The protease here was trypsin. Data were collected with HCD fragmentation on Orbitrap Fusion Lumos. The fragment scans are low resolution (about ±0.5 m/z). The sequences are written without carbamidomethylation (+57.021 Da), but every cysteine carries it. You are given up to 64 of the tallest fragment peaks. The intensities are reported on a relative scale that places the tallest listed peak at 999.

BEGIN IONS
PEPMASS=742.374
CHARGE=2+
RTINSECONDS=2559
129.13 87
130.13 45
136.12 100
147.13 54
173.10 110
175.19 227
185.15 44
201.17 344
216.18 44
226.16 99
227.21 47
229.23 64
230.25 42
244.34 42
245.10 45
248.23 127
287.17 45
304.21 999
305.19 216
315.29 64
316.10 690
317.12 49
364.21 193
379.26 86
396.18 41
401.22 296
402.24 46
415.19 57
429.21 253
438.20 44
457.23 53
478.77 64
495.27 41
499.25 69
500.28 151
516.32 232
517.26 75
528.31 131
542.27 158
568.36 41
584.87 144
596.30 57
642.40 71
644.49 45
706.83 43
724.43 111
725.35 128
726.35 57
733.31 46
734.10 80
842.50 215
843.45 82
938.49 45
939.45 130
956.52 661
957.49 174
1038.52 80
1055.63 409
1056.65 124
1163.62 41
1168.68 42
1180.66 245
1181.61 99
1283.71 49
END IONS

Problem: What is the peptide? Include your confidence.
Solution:
1) AEDIVNTPKPDER (99%)

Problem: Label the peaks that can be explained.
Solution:
ion	m/z
a2	173.10
y1	175.19
b2	201.17
y2-NH3	287.17
y2	304.21
b3	316.10
a4 or y3-H2O	401.22
b4	429.21
y8²⁺	478.77
y4-NH3	499.25
a5	500.28
y4	516.32
y4+i	517.26
b5	528.31
y10²⁺	584.87
b6	642.40
y5	644.49
y12²⁺	706.83
y6-NH3	724.43
b7-H2O	725.35
y7	842.50
y7+i	843.45
y8-H2O	938.49
y8-NH3	939.45
y8	956.52
y8+i	957.49
y9-NH3	1038.52
y9	1055.63
y9+i	1056.65
b11-NH3	1163.62
y10	1168.68
b11	1180.66
b11+i	1181.61
y11	1283.71